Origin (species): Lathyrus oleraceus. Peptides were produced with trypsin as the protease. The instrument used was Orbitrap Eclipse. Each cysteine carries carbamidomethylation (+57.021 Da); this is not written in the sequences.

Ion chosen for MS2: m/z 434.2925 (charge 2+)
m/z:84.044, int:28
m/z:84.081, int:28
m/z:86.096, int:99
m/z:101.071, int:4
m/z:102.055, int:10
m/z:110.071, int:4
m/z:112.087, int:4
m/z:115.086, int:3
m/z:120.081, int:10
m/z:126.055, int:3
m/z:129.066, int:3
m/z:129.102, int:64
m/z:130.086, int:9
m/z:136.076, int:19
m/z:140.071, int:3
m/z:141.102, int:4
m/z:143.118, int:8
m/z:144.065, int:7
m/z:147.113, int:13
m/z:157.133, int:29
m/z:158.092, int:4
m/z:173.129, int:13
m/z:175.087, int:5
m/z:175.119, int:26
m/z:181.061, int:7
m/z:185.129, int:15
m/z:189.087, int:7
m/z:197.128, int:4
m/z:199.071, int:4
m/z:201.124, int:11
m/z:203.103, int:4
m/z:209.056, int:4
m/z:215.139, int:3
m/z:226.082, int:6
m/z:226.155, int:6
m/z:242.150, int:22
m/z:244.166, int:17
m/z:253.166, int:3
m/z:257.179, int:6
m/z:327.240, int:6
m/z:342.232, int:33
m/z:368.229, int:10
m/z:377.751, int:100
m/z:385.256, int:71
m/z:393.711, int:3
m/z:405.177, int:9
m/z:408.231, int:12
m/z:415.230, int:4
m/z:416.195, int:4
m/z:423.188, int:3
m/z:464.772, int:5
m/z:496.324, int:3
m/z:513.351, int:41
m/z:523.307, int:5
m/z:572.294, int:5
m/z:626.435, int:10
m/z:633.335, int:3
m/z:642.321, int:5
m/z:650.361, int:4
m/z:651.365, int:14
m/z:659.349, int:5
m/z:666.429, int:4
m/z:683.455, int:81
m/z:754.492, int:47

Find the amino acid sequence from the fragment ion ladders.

Neutral mass 866.570 Da (precursor m/z 434.2925, 2+).

y ladder, read from the C-terminal end, beginning with water plus a proton (19.018):
y1 175.119: +156.101 = R
y3 385.256: +210.137 = a gap that could be L/I + P
y4 513.351: +128.095 = K
y5 626.435: +113.084 = L/I
y6 683.455: +57.020 = G
y7 754.492: +71.037 = A
How far from the last y ion to MH+? 113.09 = L/I

b ladder (N-terminus first), start = proton (1.007):
b2 185.129: +184.122 = a gap that could be A + L/I
b3 242.150: +57.021 = G

These steps get as far as LAGLK<gap 210.137>R, leaving the gaps open. Mass does not tell L from I, so L stands for either.

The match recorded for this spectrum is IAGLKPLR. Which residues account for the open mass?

210.137 = PL (calculated 210.137)
The peptide's calculated mass is 866.570 Da.

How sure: 99%
Fragment assignments: 175.12 [y1+]; 385.26 [y3+]; 513.35 [y4+]; 257.18 [y4++]; 626.44 [y5+]; 683.46 [y6+]; 342.23 [y6++]; 754.49 [y7+]; 377.75 [y7++]; 185.13 [b2+]; 242.15 [b3+]; 158.09 [y1-NH3+]; 368.23 [y3-NH3+]; 496.32 [y4-NH3+]; 666.43 [y6-NH3+]; 157.13 [a2+]; 101.07 [AG-CO internal]; 129.07 [AG internal]; 226.16 [KP internal]; 84.08 [imm(K-NH3)]; 86.10 [imm(L/I)]; 112.09 [imm(R-NH3)]